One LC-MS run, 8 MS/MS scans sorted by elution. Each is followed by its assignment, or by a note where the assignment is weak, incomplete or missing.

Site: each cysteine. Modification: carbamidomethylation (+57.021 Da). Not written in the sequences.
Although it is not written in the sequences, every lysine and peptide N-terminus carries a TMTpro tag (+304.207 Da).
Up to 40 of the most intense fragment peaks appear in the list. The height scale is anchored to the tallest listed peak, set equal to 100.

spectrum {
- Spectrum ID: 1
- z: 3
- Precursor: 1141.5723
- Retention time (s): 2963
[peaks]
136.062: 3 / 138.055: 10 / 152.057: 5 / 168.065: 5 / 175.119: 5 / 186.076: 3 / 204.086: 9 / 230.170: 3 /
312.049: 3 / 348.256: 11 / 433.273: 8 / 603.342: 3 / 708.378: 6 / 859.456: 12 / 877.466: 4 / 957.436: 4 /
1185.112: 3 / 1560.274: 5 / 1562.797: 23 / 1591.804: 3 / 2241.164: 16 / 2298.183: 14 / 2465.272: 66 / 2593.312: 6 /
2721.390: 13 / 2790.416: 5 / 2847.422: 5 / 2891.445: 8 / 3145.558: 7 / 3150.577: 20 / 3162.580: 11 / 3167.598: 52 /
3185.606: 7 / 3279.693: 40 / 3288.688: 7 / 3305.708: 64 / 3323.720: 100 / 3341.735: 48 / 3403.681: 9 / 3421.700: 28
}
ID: QTS(+79.97)QQPAGPPAQQRPPPQGGPPQPGPGPQR 60%; QT(+79.97)SQQPAGPPAQQRPPPQGGPPQPGPGPQR 25%
Protein match: Synapsin-1 (Syn1, P09951)
Peak assignments, taking the likeliest candidate: y1 (175.119), b1 (433.273), b3-H3PO4 (603.342), y7 (708.378), b5-H3PO4 (859.456), b5 (957.436), y24²⁺ (1185.112), y22 (2241.164), y23 (2298.183)

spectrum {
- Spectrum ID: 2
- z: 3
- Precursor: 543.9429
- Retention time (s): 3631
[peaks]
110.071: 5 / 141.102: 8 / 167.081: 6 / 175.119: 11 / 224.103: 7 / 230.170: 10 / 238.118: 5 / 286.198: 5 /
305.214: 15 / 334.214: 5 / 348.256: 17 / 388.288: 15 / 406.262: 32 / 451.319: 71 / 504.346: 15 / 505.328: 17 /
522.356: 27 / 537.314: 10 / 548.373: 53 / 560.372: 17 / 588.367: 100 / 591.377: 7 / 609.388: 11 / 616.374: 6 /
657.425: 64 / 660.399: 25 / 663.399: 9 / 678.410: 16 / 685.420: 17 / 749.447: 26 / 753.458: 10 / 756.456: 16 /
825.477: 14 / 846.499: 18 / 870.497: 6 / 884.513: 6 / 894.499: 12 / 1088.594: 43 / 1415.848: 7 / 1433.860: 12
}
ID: TVT(+79.97)PAS(+79.97)SAK 85%; TVT(+79.97)PASS(+79.97)AK 15%
Mass error: -0.3 ppm; Matched intensity: 50%; Protein match: Dihydropyrimidinase-related protein 2 (Dpysl2, P47942)
Peak assignments, taking the likeliest candidate: tag ion (305.214), b1 (406.262), y1 (451.319), y2-H2O (504.346), b2 (505.328), y2 (522.356), b3-H3PO4 (588.367), y3-H2O (591.377), y3 (609.388), y4-H3PO4 (678.410), b4-H3PO4 (685.420), y5-H3PO4 (749.447), b5-H3PO4 (756.456), y6-H3PO4 (846.499)

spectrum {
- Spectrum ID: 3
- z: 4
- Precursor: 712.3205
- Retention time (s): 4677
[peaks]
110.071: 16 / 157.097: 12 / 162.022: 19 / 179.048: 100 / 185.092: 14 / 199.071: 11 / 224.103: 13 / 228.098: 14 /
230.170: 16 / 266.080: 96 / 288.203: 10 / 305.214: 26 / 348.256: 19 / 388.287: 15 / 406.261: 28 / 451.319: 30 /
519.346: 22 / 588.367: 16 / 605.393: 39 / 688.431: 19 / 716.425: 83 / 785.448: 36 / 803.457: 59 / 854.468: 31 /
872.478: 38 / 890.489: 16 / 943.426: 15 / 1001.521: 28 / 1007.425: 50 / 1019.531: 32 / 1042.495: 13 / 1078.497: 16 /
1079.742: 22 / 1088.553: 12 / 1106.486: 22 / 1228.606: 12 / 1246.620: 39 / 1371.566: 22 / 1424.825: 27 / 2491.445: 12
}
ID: TLS(+79.97)QSSESGTLPSGPPGHTM(+15.99)EVSC 85%
Mass error: +2.0 ppm; Matched intensity: 48%; Protein match: Protein NDRG2 (Ndrg2, Q8VBU2)
Peak assignments: H immonium (110.071), internal PS-CO (157.097), y1 (179.048), internal PS (185.092), y2 (266.080), tag ion (305.214), b1 (406.261), b2 (519.346), b3-H3PO4 (588.367), b4-H3PO4 (716.425), b5-H3PO4 (803.457), b6-H3PO4 (890.489), b7-H3PO4 (1019.531), y13 (1371.566)

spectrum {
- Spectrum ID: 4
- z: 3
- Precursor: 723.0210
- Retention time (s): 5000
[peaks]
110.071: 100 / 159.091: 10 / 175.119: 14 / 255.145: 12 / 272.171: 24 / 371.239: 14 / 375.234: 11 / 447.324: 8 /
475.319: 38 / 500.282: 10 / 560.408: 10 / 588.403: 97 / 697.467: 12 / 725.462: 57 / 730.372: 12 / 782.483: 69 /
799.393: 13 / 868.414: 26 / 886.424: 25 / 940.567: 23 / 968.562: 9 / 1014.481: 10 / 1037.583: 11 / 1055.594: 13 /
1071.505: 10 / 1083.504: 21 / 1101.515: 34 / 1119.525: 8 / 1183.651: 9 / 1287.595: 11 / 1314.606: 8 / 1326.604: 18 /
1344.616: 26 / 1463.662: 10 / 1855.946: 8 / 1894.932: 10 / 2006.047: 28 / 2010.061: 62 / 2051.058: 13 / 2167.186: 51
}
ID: GLLHGWSQSS(+79.97)TEEVPR 85%; GLLHGWSQS(+79.97)STEEVPR 10%
Mass error: -0.9 ppm; Matched intensity: 70%; Protein match: Sorbin and SH3 domain-containing protein 2 (Sorbs2, O35413)
Peak assignments, taking the likeliest candidate: H immonium (110.071), W immonium (159.091), y1 (175.119), y2-NH3 (255.145), y2 (272.171), y3 (371.239), a2 (447.324), b2 (475.319), y4 (500.282), a3 (560.408), b3 (588.403), a4 (697.467), b4 (725.462), y6 (730.372), b5 (782.483), y7-H3PO4 (799.393), y8-H3PO4 (886.424), a6 (940.567), b6 (968.562), y9-H3PO4 (1014.481), b7-H2O (1037.583), b7 (1055.594), y10-H3PO4 (1101.515), b8 (1183.651), y11-H3PO4 (1287.595), y12-H3PO4 (1344.616)

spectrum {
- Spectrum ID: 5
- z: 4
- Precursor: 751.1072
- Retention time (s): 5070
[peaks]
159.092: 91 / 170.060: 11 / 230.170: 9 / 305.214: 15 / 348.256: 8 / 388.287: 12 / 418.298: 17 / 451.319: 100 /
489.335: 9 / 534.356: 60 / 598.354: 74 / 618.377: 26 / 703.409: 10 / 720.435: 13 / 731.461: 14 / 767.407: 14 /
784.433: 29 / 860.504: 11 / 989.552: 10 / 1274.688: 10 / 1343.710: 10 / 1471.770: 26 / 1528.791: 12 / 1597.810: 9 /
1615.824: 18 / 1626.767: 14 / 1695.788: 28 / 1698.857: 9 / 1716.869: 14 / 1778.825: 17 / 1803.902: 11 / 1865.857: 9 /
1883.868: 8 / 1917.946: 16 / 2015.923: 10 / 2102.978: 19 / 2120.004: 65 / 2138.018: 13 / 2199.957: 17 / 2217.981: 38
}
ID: IAELEEERS(+79.97)QGSTSNSDWM(+15.99)K 90%; IAELEEERSQGS(+79.97)TSNSDWM(+15.99)K 5%
Mass error: -1.2 ppm; Matched intensity: 86%; Protein match: Microtubule-associated protein 1B (Map1b, P15205)
Peak assignments, taking the likeliest candidate: W immonium (159.092), tag ion (305.214), b1 (418.298), y1 (451.319), b2 (489.335), y2-CH4SO (534.356), y2 (598.354), b3 (618.377), y3-CH4SO (720.435), b4 (731.461), y3-NH3 (767.407), y3 (784.433), b5 (860.504), b6 (989.552), b8 (1274.688), b9-H3PO4 (1343.710), b10-H3PO4 (1471.770), b11-H3PO4 (1528.791), b12-H3PO4 (1615.824), b11 (1626.767), b12-H2O (1695.788), b13-H3PO4 (1716.869), b14-H3PO4 (1803.902), b14-H2O (1883.868), b15-H3PO4 (1917.946), b15 (2015.923), b17-H3PO4 (2120.004), b17-H2O (2199.957), b17 (2217.981)

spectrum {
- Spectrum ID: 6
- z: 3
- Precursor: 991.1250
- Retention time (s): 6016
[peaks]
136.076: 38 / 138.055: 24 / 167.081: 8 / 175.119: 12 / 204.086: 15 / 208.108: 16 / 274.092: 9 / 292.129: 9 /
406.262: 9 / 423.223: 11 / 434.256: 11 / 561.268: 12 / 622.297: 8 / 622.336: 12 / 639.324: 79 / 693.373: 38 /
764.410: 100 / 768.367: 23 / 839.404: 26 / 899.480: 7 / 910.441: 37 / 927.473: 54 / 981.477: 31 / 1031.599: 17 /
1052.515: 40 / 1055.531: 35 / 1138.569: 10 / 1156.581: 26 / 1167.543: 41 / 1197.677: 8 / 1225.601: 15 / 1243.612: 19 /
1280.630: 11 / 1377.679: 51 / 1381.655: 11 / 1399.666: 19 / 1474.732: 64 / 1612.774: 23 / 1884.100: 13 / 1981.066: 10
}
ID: ESTAAYQTSSS(+79.97)PPIDAAAAEPYGFR 90%; ESTAAYQTSS(+79.97)SPPIDAAAAEPYGFR 10%
Mass error: -2.6 ppm; Matched intensity: 83%; Protein match: Microtubule-associated protein 1B (Map1b, P15205)
Peak assignments, taking the likeliest candidate: Y immonium (136.076), y1 (175.119), internal YQ (292.129), a1 (406.262), internal PPID (423.223), b1 (434.256), y5-NH3 (622.297), b3 (622.336), y5 (639.324), b4 (693.373), b5 (764.410), y6 (768.367), y7 (839.404), a6 (899.480), y8 (910.441), b6 (927.473), y9 (981.477), y10 (1052.515), b7 (1055.531), b8-H2O (1138.569), b8 (1156.581), y11 (1167.543), b9-H2O (1225.601), b9 (1243.612), y12 (1280.630), y13 (1377.679), b11-H3PO4 (1399.666), y14 (1474.732)

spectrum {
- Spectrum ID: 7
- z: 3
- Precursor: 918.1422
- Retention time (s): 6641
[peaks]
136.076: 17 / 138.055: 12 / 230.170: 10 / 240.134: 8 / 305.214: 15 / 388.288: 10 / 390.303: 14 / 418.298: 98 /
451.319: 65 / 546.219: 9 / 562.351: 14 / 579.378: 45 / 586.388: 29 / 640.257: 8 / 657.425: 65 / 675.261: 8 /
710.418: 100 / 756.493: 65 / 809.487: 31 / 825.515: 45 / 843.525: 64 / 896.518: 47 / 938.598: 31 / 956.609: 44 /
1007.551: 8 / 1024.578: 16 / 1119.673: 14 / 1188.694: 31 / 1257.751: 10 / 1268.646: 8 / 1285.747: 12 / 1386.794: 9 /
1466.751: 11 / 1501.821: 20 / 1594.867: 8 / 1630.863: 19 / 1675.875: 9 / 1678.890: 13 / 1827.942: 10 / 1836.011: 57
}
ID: LPAAVSLYS(+79.97)PTDEQSVMQK 98%
Mass error: -0.1 ppm; Matched intensity: 85%; Protein match: Protein piccolo (Pclo, Q9JKS6)
Peak assignments: Y immonium (136.076), internal PAA (240.134), tag ion (305.214), a1 (390.303), b1 (418.298), y1 (451.319), y2-NH3 (562.351), y2 (579.378), b3 (586.388), b4 (657.425), y3 (710.418), b5 (756.493), y4 (809.487), b6-H2O (825.515), b6 (843.525), y5 (896.518), b7-H2O (938.598), b7 (956.609), y6-NH3 (1007.551), y6 (1024.578), b8 (1119.673), b9-H3PO4 (1188.694), y8 (1268.646), b10-H3PO4 (1285.747), b11-H3PO4 (1386.794), y10 (1466.751), b12-H3PO4 (1501.821), b13-H3PO4 (1630.863)

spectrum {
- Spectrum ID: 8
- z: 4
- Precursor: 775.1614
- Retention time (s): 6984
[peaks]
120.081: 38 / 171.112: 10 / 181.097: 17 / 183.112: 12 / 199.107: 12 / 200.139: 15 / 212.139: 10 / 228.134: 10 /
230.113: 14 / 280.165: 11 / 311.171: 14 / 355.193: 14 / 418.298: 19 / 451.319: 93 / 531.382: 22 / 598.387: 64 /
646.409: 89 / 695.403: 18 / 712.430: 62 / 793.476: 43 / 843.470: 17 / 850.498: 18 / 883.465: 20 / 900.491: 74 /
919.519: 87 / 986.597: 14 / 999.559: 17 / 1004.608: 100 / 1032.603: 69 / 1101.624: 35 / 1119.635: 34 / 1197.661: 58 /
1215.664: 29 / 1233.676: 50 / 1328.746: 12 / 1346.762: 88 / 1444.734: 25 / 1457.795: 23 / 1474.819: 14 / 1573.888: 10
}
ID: LLDFGS(+79.97)LSNLQVTQPTVGMNFK 90%; LLDFGSLS(+79.97)NLQVTQPTVGMNFK 5%
Mass error: -1.6 ppm; Matched intensity: 80%
Peak assignments, taking the likeliest candidate: F immonium (120.081), internal PT-CO (171.112), internal PT-H2O (181.097), internal PT (199.107), internal NL-CO (200.139), internal NL (228.134), internal TQ (230.113), b1 (418.298), y1 (451.319), b2 (531.382), y2 (598.387), b3 (646.409), y3-NH3 (695.403), y3 (712.430), b4 (793.476), y4 (843.470), b5 (850.498), y5-NH3 (883.465), y5 (900.491), b6-H3PO4 (919.519), y6 (999.559), b7-H3PO4 (1032.603), b8-H3PO4 (1119.635), y8 (1197.661), b9-H3PO4 (1233.676), b10-H3PO4 (1346.762), b10 (1444.734), b11-H3PO4 (1474.819), b12-H3PO4 (1573.888)

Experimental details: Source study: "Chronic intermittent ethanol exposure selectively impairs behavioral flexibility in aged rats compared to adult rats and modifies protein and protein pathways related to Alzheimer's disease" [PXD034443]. Organism of origin: Rattus norvegicus. Sample conditions: material: hippocampus; time: aged (70 weeks old at start); extract: phosphopeptide enrichment; tmt mix: ethanol gavage and water gavage rats; fraction: 5. The protein sample was treated with trypsin for digestion. Acquired on Q Exactive HF.